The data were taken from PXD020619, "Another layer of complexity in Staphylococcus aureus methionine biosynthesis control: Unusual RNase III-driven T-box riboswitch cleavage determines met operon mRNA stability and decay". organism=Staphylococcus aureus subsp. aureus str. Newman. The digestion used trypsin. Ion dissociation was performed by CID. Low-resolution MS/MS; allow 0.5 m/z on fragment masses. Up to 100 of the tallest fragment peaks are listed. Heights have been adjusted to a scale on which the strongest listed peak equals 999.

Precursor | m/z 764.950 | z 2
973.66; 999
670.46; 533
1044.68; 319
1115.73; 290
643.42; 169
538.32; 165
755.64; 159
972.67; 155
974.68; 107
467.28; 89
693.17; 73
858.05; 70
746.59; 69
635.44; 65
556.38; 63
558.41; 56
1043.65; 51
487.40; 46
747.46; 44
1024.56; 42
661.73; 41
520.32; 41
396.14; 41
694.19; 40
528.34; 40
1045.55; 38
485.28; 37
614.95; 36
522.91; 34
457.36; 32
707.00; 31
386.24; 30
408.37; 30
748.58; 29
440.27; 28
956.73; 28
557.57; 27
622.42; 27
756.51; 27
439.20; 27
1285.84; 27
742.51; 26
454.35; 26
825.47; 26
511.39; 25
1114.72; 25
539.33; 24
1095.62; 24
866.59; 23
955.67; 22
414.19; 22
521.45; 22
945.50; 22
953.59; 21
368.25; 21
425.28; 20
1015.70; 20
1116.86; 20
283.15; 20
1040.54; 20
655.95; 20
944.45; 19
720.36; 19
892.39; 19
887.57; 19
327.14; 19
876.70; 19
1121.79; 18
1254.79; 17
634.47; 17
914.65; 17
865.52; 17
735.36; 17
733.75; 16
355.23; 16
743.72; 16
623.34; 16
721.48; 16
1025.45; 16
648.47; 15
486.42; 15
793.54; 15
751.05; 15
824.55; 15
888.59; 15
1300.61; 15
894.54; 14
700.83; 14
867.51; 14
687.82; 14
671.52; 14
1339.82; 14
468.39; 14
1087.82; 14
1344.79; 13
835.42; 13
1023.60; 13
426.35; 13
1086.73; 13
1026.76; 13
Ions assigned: 973.66 = y8; 1044.68 = y9; 1115.73 = y10; 643.42 = y12++; 538.32 = b7-H2O; 974.68 = y8 M+1; 467.28 = b6-H2O; 693.17 = y13++; 556.38 = b7; 558.41 = y10++; 487.40 = y8++; 528.34 = a7; 1045.55 = y9 M+1; 485.28 = b6; 614.95 = y11++; 522.91 = y9++; 457.36 = a6; 386.24 = a5; 408.37 = y3; 748.58 = y6; 557.57 = b7 M+1; 1285.84 = y12; 539.33 = b7-H2O M+1; 866.59 = a10; 955.67 = y8-H2O; 414.19 = b5; 521.45 = y4; 1116.86 = y10 M+1; 486.42 = b6 M+1; 468.39 = b6-H2O M+1
Leading candidate: SGVGLAAPQINISK(+8.01)R(+10.01) (99%)
Mods: a heavy SILAC label on K14 and a heavy SILAC label on R15
Matched intensity: 55%
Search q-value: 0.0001
Measured neutral mass: 1527.885 Da